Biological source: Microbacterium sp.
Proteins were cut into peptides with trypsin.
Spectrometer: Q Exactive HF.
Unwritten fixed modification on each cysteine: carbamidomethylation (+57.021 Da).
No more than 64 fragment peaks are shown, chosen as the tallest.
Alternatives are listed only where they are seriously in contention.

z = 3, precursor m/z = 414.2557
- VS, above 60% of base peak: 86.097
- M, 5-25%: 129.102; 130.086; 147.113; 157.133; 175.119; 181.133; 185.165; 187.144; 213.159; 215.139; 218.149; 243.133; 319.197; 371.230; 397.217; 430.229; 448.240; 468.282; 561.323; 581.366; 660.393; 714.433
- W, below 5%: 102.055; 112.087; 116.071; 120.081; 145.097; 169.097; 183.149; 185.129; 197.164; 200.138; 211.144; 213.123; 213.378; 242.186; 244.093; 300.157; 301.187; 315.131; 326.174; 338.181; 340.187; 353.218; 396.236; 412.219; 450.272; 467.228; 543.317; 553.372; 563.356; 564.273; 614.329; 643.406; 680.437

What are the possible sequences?
1. KIEPIVLETAK, 99%

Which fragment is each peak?
L/I immonium = 86.097 | y5 = 561.323 | y1-18 = 129.102 | b5 = 581.366 | y1 = 147.113 | y4 = 448.240 | y3 = 319.197 | y6 = 660.393 | b4 = 468.282 | b3 = 371.230 | y2 = 218.149 | int(IV-28) = 185.165 | int(IE-28) = 215.139 | int(IE) = 243.133 | y4-18 = 430.229 | y1-17 = 130.086 | int(IV) = 213.159 | b6 = 680.437 | int(PI) = 211.144 | int(PI-28) = 183.149 | b3-18 = 353.218 | a5 = 553.372 | y3-18 = 301.187 | b4-18 = 450.272 | int(IEP) = 340.187 | y2-18 = 200.138 | E immonium = 102.055 | y5-18 = 543.317 | b2 = 242.186 | b5-18 = 563.356

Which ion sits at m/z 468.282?
It is b4 at m/z 468.282: the first 4 residues (KIEP), charge 1+.

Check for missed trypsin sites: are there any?
Yes; the enzyme missed 1, after K1.

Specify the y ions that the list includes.
y1, y2, y3, y4, y5 and y6.

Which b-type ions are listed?
b2, b3, b4, b5 and b6.